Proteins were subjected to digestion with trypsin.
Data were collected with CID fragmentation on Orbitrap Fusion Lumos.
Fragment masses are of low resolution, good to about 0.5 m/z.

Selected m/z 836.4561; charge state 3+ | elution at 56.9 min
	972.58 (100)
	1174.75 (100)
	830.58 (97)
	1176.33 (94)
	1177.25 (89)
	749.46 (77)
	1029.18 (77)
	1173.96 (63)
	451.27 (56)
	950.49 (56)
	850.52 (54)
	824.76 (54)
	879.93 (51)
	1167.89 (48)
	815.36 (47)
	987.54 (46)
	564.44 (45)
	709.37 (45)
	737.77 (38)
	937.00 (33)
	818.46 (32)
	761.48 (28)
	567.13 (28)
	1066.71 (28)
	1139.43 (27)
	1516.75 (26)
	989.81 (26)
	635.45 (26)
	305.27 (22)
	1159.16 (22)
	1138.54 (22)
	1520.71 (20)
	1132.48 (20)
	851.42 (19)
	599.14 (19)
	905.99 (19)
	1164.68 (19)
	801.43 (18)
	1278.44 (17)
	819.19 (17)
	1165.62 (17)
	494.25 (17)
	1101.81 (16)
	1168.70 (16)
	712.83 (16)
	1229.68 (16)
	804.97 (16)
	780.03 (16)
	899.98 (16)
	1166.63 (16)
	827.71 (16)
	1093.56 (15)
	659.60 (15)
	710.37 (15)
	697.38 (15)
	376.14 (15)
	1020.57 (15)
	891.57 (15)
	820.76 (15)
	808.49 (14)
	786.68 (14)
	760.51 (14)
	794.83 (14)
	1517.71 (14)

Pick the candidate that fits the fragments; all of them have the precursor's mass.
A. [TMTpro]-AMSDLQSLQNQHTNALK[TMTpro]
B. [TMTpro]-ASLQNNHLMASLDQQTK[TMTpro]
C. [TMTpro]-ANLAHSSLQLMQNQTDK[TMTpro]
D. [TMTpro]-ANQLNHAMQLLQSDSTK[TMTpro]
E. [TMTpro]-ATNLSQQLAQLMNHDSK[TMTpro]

A, which is [TMTpro]-AMSDLQSLQNQHTNALK[TMTpro]. The b and y ion matches total 19 for A, 7 for B, 7 for C, 4 for D and 5 for E.

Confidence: 0.99
Peak identities: b1 at 376.14, y1 at 451.27, y6^2 at 494.25, y2 at 564.44, y3 at 635.45, b4 at 709.37, b4 13C at 710.37, y4 at 749.46, p-H2O^3 at 830.58, y5 at 850.52, y5 13C at 851.42, b13^2 at 879.93, y13^2 at 899.98, b14^2 at 937.00, b6 at 950.49, b15^2 at 972.58, y6 at 987.54, b16^2 at 1029.18, y16^2 at 1066.71, y8 at 1229.68, b11 at 1520.71